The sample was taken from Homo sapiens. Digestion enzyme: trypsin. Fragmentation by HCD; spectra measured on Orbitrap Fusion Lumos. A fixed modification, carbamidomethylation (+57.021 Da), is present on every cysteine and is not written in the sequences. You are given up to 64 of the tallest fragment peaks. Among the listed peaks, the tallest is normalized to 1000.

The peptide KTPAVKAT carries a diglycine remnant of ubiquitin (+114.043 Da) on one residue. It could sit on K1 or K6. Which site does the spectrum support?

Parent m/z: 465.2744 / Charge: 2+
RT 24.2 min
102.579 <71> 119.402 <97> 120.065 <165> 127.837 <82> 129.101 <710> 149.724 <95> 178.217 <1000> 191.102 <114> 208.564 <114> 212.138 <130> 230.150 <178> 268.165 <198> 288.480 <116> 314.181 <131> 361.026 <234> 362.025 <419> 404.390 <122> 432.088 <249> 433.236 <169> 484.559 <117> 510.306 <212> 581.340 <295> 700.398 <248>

It sits on K6: KTPAVK(gg)AT. There is a fit between b(2) at 230.150, y(3) at 433.236 and y(6) at 700.398 and K6, and none between b(2) at 230.150, y(3) at 433.236 and y(6) at 700.398 and K1.

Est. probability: 99%
Fragment matches:
120.07  y(1)
191.10  y(2)
433.24  y(3)
700.40  y(6)
230.15  b(2)
212.14  b(2)-H2O